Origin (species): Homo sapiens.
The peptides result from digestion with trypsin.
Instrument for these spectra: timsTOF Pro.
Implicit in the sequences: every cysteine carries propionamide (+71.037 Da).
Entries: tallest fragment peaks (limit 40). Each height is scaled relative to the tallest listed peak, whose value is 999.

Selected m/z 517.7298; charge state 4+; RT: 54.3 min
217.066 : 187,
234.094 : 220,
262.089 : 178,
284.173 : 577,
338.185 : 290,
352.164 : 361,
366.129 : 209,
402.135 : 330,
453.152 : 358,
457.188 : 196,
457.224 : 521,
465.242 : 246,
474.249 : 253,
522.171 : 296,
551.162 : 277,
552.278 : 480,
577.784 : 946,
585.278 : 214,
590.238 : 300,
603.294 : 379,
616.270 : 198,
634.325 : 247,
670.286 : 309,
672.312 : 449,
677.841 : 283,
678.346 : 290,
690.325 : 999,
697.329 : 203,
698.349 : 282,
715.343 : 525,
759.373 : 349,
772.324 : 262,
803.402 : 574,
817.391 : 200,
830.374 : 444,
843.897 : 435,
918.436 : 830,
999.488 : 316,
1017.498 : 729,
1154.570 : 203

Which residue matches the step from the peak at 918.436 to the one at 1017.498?
Difference 99.062, in line with valine (V) (residue mass 99.068).

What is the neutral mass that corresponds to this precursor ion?
2066.890 Da, found by subtracting 1.00728 from the m/z and multiplying the difference by 4.

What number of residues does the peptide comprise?
16 residues.

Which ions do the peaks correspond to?
690.325,y5
577.784,y9²⁺
918.436,y7
1017.498,y8
284.173,y2
803.402,y6
457.224,y3-NH3
672.312,y5-H2O
603.294,y4
352.164,int. HVD
759.373,y12²⁺
999.488,y8-H2O
338.185,int. SLH
678.346,y11²⁺ isotope
677.841,y11²⁺
551.162,b4
474.249,y3
634.325,y10²⁺
234.094,a2
585.278,y4-H2O
366.129,int. DYS
1154.570,y9
457.188,int. EW[Trp->Kynurenin]H
262.089,b2

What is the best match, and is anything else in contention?
SCCDYSLHVDISEW[Trp->Kynurenin]HK, probable

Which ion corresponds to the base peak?
m/z 690.325 is labelled y5, which refers to the last 5 residues (SEWHK), charge 1+.

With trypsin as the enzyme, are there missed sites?
It has none.

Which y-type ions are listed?
y2, y3, y4, y5, y6, y7, y8, y9, y10, y11 and y12.

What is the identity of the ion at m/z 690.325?
For m/z 690.325, the assignment is y5: the last 5 residues (SEWHK), charge 1+.